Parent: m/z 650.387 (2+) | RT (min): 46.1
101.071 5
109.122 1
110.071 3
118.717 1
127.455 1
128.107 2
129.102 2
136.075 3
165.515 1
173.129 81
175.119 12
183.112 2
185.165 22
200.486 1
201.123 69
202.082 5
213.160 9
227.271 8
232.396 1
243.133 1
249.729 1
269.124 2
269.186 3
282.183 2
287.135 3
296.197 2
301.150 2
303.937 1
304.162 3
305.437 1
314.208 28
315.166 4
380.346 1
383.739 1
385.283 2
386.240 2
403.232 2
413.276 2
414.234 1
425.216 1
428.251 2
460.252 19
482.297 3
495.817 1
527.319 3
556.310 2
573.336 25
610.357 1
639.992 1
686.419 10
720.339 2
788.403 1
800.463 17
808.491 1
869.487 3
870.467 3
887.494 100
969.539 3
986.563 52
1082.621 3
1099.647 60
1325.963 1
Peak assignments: {"y1+ +R": 175.119, "y2+ +E": 304.162, "y3+ +V": 403.232, "y4+ +G": 460.252, "y5+ +I": 573.336, "y6+ +I": 686.419, "y7+ +N": 800.463, "y8+ +S": 887.494, "y9+ +V": 986.563, "y10+ +L": 1099.647, "b2+ +TV": 201.123, "b3+ +L": 314.208, "b4+ +V": 413.276, "y2-NH3+": 287.135, "y5-NH3+": 556.310, "y8-H2O+": 869.487, "y8-NH3+": 870.467, "y9-NH3+": 969.539, "y10-NH3+": 1082.621, "b2-H2O+": 183.112, "b3-H2O+": 296.197, "b5-H2O+": 482.297, "a2+": 173.129, "a4+": 385.283, "VL-CO internal": 185.165, "SN internal": 202.082, "VL internal": 213.160, "VSN internal": 301.150, "SNI internal": 315.166, "LVSN internal": 414.234, "SNII internal": 428.251}
Possible peptides: {"TVLVSNIIGVER": "99%"}
PTMs: none; Bond coverage: 10 of 11; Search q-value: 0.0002; Measured neutral mass: 1298.759 Da; Specificity: one end was not made by the enzyme

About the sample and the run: The peptides come from proteins digested with trypsin. Fragment ions were generated by HCD.